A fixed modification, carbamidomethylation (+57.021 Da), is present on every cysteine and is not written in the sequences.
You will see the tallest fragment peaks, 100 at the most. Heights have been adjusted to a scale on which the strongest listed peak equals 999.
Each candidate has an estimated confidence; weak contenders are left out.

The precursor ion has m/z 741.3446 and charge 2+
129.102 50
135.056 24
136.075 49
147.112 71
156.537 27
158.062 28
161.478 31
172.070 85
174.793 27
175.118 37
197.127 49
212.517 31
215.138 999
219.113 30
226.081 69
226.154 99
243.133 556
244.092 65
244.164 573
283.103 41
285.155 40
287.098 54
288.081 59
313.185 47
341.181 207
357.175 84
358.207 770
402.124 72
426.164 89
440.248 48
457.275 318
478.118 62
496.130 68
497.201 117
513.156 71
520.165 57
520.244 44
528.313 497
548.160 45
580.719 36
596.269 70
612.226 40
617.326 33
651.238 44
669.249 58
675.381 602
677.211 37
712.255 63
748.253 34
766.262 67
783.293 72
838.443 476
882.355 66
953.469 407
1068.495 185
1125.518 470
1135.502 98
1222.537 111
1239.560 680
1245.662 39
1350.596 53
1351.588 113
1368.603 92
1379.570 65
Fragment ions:
147.112,y1 +K
244.164,y2 +P
358.207,y3 +N
457.275,y4 +V
528.313,y5 +A
675.381,y6 +F
838.443,y7 +Y
953.469,y8 +D
1068.495,y9 +D
1125.518,y10 +G
1239.560,y11 +N
1368.603,y12 +E
243.133,b2 +LE
357.175,b3 +N
129.102,y1-H2O
226.154,y2-H2O
341.181,y3-NH3
440.248,y4-NH3
1222.537,y11-NH3
1350.596,y12-H2O
215.138,a2
172.070,int NG
219.113,int FA
226.081,int EN-H2O
244.092,int EN
285.155,int AVN
287.098,int NGD
288.081,int GDD
402.124,int NGDD
426.164,int DYF
497.201,int DYFA
136.075,immonium Y
Matches:
1. LENGDDYFAVNPK: almost certain, 99%
Precursor mass error: -5.9 ppm; Matched intensity: 83%; Bonds covered: 12 of 12; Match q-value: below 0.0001; Measured neutral mass: 1480.675 Da

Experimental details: The peptides come from proteins digested with trypsin. Instrument: Orbitrap Fusion Lumos; fragmentation: HCD.